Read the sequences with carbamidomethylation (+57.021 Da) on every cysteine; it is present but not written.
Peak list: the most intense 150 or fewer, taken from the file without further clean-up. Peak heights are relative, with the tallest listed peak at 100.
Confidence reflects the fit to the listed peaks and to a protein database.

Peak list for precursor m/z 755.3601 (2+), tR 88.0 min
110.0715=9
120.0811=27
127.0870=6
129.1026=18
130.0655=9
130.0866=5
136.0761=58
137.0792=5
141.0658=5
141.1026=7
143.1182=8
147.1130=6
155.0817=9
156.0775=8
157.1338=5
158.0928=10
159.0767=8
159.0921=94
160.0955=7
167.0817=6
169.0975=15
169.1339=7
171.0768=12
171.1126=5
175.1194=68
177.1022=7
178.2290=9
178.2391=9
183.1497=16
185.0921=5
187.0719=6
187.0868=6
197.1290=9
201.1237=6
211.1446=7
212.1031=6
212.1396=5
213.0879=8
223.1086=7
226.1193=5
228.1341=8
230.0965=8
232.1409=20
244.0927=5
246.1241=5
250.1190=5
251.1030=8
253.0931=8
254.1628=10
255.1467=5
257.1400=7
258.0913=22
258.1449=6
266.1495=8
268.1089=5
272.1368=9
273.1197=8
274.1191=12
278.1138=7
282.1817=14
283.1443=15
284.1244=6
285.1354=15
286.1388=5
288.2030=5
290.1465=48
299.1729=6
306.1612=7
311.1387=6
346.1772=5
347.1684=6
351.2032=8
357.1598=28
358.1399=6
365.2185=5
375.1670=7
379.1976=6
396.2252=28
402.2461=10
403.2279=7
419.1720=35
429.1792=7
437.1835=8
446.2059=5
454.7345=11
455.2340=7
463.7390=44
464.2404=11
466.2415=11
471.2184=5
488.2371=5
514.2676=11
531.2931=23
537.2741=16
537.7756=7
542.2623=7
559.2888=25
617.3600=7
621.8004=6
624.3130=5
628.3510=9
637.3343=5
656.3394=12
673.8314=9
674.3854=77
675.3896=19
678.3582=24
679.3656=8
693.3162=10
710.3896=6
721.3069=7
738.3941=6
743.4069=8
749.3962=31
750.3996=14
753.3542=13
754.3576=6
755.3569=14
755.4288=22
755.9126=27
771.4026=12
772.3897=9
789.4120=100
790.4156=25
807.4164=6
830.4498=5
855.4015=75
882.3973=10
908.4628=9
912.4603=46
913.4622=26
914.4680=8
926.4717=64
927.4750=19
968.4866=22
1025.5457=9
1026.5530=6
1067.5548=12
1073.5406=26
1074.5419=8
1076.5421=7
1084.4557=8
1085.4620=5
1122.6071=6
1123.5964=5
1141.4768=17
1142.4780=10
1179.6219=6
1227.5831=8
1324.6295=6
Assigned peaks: y1+ at 175.1194 | y2+ at 290.1465 | y3+ at 403.2279 | y5+ at 617.3600 | y6+ at 674.3854 | y7+ at 789.4120 | y8+ at 926.4717 | y8++ at 463.7390 | y9+ at 1073.5406 | y9++ at 537.2741 | y11++ at 673.8314 | b2+ at 251.1030 | b3+ at 437.1835 | b5+ at 721.3069 | y1-NH3+ at 158.0928 | y2-H2O+ at 272.1368 | y2-NH3+ at 273.1197 | y7-H2O+ at 771.4026 | y7-NH3+ at 772.3897 | y8-H2O+ at 908.4628 | y8-H2O++ at 454.7345 | y10-NH3++ at 621.8004 | b3-H2O+ at 419.1720 | a2+ at 223.1086 | a5+ at 693.3162 | precursor++ at 755.3569 | internal-GT-H2O at 141.0658 | internal-GT at 159.0767 | internal-SW-CO at 246.1241 | internal-HN[+0.9840] at 253.0931 | internal-FH-CO at 257.1400 | internal-SW at 274.1191 | internal-FH at 285.1354 | internal-WFH at 471.2184 | imm(H) at 110.0715 | imm(F) at 120.0811 | imm(Y) at 136.0761 | imm(W) at 159.0921 | imm(Y) M+1 at 137.0792 | imm(W) M+1 at 160.0955 | internal-FH M+1 at 286.1388 | y8-H2O++ M+1 at 455.2340 | y8++ M+1 at 464.2404 | y9++ M+1 at 537.7756 | y6+ M+1 at 675.3896 | y7+ M+1 at 790.4156 | y8+ M+1 at 927.4750 | y9+ M+1 at 1074.5419
Best candidate: YSWFHN[+0.9840]GTLLDR
Confidence: near certain, 99%
Competing matches: none found
Monoisotopic mass: 1508.7048 Da; Backbone bonds with an ion: 10 of 11; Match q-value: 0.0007; Source protein: Cartilage intermediate layer protein 2 (CILP2, Q8IUL8); Protein's organism: Homo sapiens; Order not fixed by the main ion series: T8-L9

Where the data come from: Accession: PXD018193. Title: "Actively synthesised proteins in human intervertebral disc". The biological source of the sample is Homo sapiens. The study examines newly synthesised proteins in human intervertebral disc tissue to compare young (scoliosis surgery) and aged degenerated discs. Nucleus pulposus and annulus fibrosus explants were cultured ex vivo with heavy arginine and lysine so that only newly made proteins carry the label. Experimental condition: material: nucleus pulposus; treatment: ex vivo explant culture with heavy arginine and lysine in hypoxia (1% oxygen); time: 7 days; medium: arginine- and lysine-free alpha-MEM with 10% dialysed FBS, Arg6 and Lys4. The peptides come from proteins digested with trypsin. Acquired on Orbitrap Fusion Lumos with HCD.